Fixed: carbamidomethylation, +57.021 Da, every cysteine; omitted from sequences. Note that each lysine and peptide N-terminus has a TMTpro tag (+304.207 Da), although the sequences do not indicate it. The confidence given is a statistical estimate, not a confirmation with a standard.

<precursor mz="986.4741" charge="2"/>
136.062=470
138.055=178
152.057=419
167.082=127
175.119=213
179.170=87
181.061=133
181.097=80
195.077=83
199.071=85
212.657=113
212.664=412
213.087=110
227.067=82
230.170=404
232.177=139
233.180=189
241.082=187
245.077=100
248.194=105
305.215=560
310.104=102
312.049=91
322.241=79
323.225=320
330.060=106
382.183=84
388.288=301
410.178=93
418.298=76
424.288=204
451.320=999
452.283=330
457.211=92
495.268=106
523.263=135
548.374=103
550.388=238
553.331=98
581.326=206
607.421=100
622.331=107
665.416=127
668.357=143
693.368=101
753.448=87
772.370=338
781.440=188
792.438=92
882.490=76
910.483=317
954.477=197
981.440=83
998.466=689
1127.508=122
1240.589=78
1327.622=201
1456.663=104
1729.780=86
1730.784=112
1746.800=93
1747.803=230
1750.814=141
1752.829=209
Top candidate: FESLEPEM[Oxidation]NNQASR (good, 90%)
Chemical formula: C76[13C]7H131N21[15N]2O30S | Monoisotopic mass: 1970.9328 Da | Mass error: +0.4 ppm | Share of listed intensity explained: 35% | Bond coverage: 6 of 13 | Species: Mus musculus
Interpreted peaks: 175.119 -> y1, 452.283 -> b1, 581.326 -> b2, 668.357 -> b3, 781.440 -> b4, 910.483 -> b5, 772.370 -> y7-CH4SO, 410.178 -> y7-NH3²⁺, 998.466 -> y9-CH4SO, 1127.508 -> y10-CH4SO, 1240.589 -> y11-CH4SO, 1327.622 -> y12-CH4SO, 1456.663 -> y13-CH4SO, 424.288 -> a1, 553.331 -> a2, 753.448 -> a4, 882.490 -> a5, 954.477 -> precursor-CH4SO²⁺, 305.215 -> tag ion

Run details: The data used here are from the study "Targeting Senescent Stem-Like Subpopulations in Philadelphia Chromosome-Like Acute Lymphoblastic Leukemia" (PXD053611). The biological source of the sample is Mus musculus. The sample: run type: fraction series; material: leukemia cells from xenograft; health: CRLF2-rearranged Ph-like B-cell acute lymphoblastic leukemia; treatment: ruxolitinib in vivo; extract: TiO2 phosphopeptide enrichment; mixed channels: ruxolitinib 0, 3, 7, 28, 56 days in two xenograft models; fraction: 8. The sample was digested using trypsin. MS instrument: Q Exactive HF | fragmentation: HCD.